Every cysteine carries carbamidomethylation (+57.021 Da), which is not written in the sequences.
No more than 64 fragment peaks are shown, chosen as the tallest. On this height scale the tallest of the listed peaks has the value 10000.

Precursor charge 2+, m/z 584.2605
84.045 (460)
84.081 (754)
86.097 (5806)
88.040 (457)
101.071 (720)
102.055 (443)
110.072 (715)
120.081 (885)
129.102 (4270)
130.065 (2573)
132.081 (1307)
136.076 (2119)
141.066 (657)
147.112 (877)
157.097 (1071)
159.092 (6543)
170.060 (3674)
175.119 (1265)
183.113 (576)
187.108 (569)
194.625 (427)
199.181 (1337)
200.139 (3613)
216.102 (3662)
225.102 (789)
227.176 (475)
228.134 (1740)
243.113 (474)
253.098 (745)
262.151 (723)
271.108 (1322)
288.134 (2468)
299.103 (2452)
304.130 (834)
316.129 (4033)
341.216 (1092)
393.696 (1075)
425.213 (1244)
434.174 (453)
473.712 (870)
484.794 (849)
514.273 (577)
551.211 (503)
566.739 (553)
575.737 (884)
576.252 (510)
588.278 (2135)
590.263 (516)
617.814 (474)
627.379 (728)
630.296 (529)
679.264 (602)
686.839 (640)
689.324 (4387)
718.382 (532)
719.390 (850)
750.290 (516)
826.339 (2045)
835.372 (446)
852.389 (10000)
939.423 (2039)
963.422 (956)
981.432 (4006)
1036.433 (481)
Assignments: 175.119 is y1 +R, 262.151 is y2 +S, 425.213 is y3 +Y, 588.278 is y4 +Y, 689.324 is y5 +T, 852.389 is y6 +Y, 981.432 is y7 +E, 316.129 is b2 +WE, 963.422 is y7-H2O, 288.134 is a2, 84.045 is imm E-H2O, 102.055 is imm E, 136.076 is imm Y, 159.092 is imm W
ID: WEYTYYSR 99%
Modified residues: none | Elemental formula: C56H70N12O16 | Calculated monoisotopic mass: 1166.5033 Da | Error: +2.7 ppm | Intensity explained: 40% | Cleavages seen: 7 of 7 | Source protein: E3 ubiquitin-protein ligase Topors (TOPORS, Q9NS56) | Protein positions: 702-709 | Protein's organism: Homo sapiens | Measured neutral mass: 1166.506 Da | Order not fixed by the main ion series: none

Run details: The sample analysed here came from Homo sapiens. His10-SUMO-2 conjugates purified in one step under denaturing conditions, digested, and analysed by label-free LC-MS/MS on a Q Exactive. Protease: trypsin. Fragmentation used: HCD.